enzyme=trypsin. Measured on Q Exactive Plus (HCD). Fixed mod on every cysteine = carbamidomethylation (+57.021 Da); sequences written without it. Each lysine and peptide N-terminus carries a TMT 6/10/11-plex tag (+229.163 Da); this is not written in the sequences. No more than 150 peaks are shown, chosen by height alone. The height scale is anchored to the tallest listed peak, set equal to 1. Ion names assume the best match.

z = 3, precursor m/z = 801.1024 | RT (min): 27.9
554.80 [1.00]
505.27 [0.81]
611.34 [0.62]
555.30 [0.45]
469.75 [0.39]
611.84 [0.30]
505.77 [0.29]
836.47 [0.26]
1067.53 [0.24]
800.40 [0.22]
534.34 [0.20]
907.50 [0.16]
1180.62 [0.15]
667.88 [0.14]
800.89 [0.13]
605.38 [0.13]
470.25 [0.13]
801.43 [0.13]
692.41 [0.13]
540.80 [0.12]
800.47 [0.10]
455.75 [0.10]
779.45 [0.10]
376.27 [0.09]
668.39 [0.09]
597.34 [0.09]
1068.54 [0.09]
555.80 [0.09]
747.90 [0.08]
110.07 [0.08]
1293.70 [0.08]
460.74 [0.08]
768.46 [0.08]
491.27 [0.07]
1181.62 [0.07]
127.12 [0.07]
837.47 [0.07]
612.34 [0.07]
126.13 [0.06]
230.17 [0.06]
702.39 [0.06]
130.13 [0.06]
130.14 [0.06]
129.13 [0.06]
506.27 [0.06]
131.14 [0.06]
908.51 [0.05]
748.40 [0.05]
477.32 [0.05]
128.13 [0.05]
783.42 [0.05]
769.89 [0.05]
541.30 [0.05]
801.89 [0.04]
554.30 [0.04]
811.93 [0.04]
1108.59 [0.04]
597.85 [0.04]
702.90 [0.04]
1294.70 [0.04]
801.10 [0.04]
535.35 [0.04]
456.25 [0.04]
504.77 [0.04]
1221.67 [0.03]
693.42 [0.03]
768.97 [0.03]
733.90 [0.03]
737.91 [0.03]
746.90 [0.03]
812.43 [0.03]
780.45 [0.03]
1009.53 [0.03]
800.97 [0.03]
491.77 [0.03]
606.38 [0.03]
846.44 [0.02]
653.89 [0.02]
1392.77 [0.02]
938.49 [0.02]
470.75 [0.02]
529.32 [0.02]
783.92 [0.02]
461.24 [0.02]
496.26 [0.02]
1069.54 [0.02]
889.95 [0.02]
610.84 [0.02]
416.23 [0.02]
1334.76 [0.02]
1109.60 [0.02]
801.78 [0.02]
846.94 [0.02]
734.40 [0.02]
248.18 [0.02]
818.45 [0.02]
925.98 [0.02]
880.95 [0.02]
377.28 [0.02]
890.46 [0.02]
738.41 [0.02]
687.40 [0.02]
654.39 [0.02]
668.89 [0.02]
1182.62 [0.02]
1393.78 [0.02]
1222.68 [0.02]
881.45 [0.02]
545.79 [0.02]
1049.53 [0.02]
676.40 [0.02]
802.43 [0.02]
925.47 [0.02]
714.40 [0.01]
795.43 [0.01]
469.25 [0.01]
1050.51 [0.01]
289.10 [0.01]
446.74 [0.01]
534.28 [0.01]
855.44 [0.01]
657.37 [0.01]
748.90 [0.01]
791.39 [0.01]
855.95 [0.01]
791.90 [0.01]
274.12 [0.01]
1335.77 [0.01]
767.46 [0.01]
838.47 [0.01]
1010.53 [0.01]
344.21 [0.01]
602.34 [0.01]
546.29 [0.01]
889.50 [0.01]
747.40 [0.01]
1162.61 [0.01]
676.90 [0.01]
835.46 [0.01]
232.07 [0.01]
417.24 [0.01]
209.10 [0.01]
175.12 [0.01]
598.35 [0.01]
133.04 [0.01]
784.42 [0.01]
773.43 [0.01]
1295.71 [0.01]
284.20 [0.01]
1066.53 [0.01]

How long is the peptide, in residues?
It has 20 residues.

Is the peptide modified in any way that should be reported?
Nope.

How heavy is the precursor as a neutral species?
2400.285 Da, obtained as 3 × (m/z − 1.00728).

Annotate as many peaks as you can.
- y1 +K, 376.27
- y2 +T, 477.32
- y3 +G, 534.34
- y4 +A, 605.38
- y5 +S, 692.41
- y6 +S, 779.45
- y7 +G, 836.47
- y8 +A, 907.50
- y9 +C, 1067.53
- y10 +I, 1180.62
- y11 +I, 1293.70
- y12 +V, 1392.77
- b3 +GLE, 529.32
- b4 +Q, 657.37
- b5 +G, 714.40
- b7 +SH, 938.49
- b7^2, 469.75
- b8 +A, 1009.53
- b8^2, 505.27
- b9 +V, 1108.59
- b9^2, 554.80
- b10 +I, 1221.67
- b10^2, 611.34
- b11 +I, 1334.76
- b11^2, 667.88
- b12^2 +C, 747.90
- b13^2 +A, 783.42
- b14^2 +G, 811.93
- b15^2 +S, 855.44
- y7-H2O, 818.45
- y8-H2O, 889.50
- y9-H2O, 1049.53
- y9-NH3, 1050.51
- y10-H2O, 1162.61
- b7-H2O^2, 460.74
- b8-H2O^2, 496.26
- b9-H2O^2, 545.79
- b10-H2O^2, 602.34
- b15-H2O^2, 846.44
- b16-H2O^2, 889.95
- b17-H2O^2, 925.47
- precursor-NH3^3, 795.43
- precursor^3, 801.10
- int HA, 209.10
- int CA, 232.07
- int IC, 274.12
- int AVI, 284.20
- int CAG, 289.10
- imm(H), 110.07
- imm(C(cam)), 133.04
- cleaved tag, 230.17
- reporter ion, 126.13
- reporter ion, 127.12
- reporter ion, 128.13
- reporter ion, 129.13
- reporter ion, 130.13
- reporter ion, 130.14
- reporter ion, 131.14
- y1 isotope, 377.28
- b7-H2O^2 isotope, 461.24
- b7^2 isotope, 470.25
- b7^2 2nd isotope, 470.75
- b8^2 isotope, 505.77
- b8^2 2nd isotope, 506.27
- y3 isotope, 535.35
- b9-H2O^2 isotope, 546.29
- b9^2 isotope, 555.30
- b9^2 2nd isotope, 555.80
- y4 isotope, 606.38
- b10^2 isotope, 611.84
- b10^2 2nd isotope, 612.34
- b11^2 isotope, 668.39
- b11^2 2nd isotope, 668.89
- y5 isotope, 693.42
- b12^2 isotope, 748.40
- b12^2 2nd isotope, 748.90
- y6 isotope, 780.45
- b13^2 isotope, 783.92
- b13^2 2nd isotope, 784.42
- b14^2 isotope, 812.43
- y7 isotope, 837.47
- y7 2nd isotope, 838.47
- b15-H2O^2 isotope, 846.94
- b15^2 isotope, 855.95
- b16-H2O^2 isotope, 890.46
- y8 isotope, 908.51
- b17-H2O^2 isotope, 925.98
- b8 isotope, 1010.53
- y9 isotope, 1068.54
- y9 2nd isotope, 1069.54
- b9 isotope, 1109.60
- y10 isotope, 1181.62
- y10 2nd isotope, 1182.62
- b10 isotope, 1222.68
- y11 isotope, 1294.70
- y11 2nd isotope, 1295.71
- b11 isotope, 1335.77
- y12 isotope, 1393.78

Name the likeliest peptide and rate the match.
GLEQGSHAVIICAGSSAGTK, probability 0.99

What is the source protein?
Molybdopterin molybdenumtransferase (E8L03_13745, A0ABX6NH19), residues 244 to 263; it is shared, with other genes numbering 1.

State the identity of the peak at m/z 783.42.
The peak at m/z 783.42 is the ion b13^2, which here means the first 13 residues (GLEQGSHAVIICA), charge 2+.